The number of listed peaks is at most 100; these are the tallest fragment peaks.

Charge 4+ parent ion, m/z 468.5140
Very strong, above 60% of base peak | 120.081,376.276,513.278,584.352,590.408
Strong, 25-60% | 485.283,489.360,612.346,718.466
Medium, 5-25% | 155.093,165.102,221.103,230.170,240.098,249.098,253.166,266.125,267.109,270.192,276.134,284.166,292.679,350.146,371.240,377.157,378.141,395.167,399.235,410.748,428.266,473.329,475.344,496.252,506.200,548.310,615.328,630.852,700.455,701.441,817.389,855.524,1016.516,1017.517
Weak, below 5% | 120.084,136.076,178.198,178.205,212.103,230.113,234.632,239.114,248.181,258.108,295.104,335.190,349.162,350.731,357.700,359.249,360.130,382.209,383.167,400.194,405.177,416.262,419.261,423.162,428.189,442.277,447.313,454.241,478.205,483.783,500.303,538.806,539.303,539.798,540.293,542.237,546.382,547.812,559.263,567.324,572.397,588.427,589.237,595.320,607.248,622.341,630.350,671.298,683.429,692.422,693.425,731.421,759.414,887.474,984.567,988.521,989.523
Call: LRENVFQEHQTLK(+229.16) (confidence 99%)
Modifications: a TMT 6/10/11-plex tag on K13; Precursor error: +0.3 ppm; Bonds covered: 11 of 12; Protein's organism: Mus musculus; Residues the ladder does not order: L1-R2
Matched peaks: 120.081 is Imm-F; 212.103 is int(QT-H2O); 230.113 is int(QT); 230.170 is intact tag; 239.114 is int(EH-CO); 240.098 is int(QE-H2O); 249.098 is int(EH-H2O); 253.166 is b2-NH3; 258.108 is int(QE); 266.125 is int(HQ); 267.109 is int(EH); 270.192 is b2; 276.134 is int(FQ); 350.731 is y4-H2O++; 359.249 is y1-NH3; 371.240 is a3; 376.276 is y1; 377.157 is int(QEH-H2O); 382.209 is b3-NH3; 395.167 is int(QEH); 399.235 is b3; 400.194 is int(REN); 405.177 is int(FQE); 419.261 is y5-H2O++; 428.266 is y5++; 483.783 is y6-H2O++; 485.283 is a4; 489.360 is y2; 496.252 is b4-NH3; 513.278 is b4; 542.237 is int(FQEH); 547.812 is y7-H2O++; 572.397 is y3-H2O; 584.352 is a5; 590.408 is y3; 595.320 is b5-NH3; 612.346 is b5; 630.350 is y8++; 700.455 is y4-H2O; 701.441 is y4-NH3; 718.466 is y4; 731.421 is a6; 759.414 is b6; 855.524 is y5; 887.474 is b7; 984.567 is y6; 988.521 is a8; 989.523 is a8 iso1; 1016.516 is b8; 1017.517 is b8 iso1

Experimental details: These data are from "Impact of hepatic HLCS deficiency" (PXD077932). The sample is from Mus musculus. Proteolytic enzyme: trypsin. The mass spectrometer used was Orbitrap Fusion Lumos, with HCD as the fragmentation method.